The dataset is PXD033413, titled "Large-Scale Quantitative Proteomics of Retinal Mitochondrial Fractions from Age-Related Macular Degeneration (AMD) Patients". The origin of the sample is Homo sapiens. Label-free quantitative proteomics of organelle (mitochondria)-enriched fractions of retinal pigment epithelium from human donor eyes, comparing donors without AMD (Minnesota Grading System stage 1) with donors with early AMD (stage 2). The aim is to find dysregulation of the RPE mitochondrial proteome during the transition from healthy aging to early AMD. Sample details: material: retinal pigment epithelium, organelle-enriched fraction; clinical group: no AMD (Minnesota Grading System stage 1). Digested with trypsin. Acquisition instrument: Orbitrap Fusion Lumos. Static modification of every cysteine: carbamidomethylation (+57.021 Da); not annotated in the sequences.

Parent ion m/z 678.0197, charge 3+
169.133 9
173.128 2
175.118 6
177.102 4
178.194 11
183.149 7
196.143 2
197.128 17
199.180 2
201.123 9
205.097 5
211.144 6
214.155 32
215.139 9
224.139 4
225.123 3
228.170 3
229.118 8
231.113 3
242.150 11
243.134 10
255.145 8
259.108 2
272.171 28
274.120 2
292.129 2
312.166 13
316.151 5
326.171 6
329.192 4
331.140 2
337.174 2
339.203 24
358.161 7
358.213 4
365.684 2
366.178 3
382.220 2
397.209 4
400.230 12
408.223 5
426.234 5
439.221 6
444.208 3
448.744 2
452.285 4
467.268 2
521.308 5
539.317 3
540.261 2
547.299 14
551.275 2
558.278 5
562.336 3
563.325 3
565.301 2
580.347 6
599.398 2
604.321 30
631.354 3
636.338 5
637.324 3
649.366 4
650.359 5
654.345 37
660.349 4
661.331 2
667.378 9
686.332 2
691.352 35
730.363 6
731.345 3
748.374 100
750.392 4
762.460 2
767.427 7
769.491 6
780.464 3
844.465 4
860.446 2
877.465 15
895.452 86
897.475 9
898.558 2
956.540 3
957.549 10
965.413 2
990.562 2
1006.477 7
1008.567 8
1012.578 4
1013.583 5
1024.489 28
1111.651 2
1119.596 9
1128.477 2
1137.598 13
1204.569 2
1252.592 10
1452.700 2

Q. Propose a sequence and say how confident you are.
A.
* QIPLQSLDLEFGSGFQPR | 99%

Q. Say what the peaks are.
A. 175.12 y(1) | 272.17 y(2) | 400.23 y(3) | 547.30 y(4) | 604.32 y(5) | 691.35 y(6) | 748.37 y(7) | 895.45 y(8) | 1024.49 y(9) | 1252.59 y(11) | 1452.70 y(13) | 242.15 b(2) | 339.20 b(3) | 452.29 b(4) | 580.35 b(5) | 667.38 b(6) | 780.46 b(7) | 1008.57 b(9) | 1137.60 b(10) | 255.15 y(2)-NH3 | 382.22 y(3)-H2O | 337.17 y(6)-H2O²⁺ | 730.36 y(7)-H2O | 731.35 y(7)-NH3 | 365.68 y(7)-H2O²⁺ | 366.18 y(7)-NH3²⁺ | 439.22 y(8)-H2O²⁺ | 1006.48 y(9)-H2O | 224.14 b(2)-H2O | 225.12 b(2)-NH3 | 562.34 b(5)-H2O | 563.33 b(5)-NH3 | 649.37 b(6)-H2O | 650.36 b(6)-NH3 | 762.46 b(7)-H2O | 877.47 b(8)-H2O | 990.56 b(9)-H2O | 1119.60 b(10)-H2O | 214.16 a(2) | 173.13 int. SL-CO | 177.10 int. FG-CO | 183.15 int. IP-CO | 201.12 int. SL | 205.10 int. FG | 211.14 int. IP | 215.14 int. LE-CO | 229.12 int. LD | 243.13 int. LE | 274.12 int. FGS-H2O | 292.13 int. FGS | 316.15 int. SLD | 358.16 int. DLE | 426.23 int. PLQS | 444.21 int. QSLD | 539.32 int. PLQSL | 654.35 int. PLQSLD

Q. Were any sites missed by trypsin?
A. Count: 0.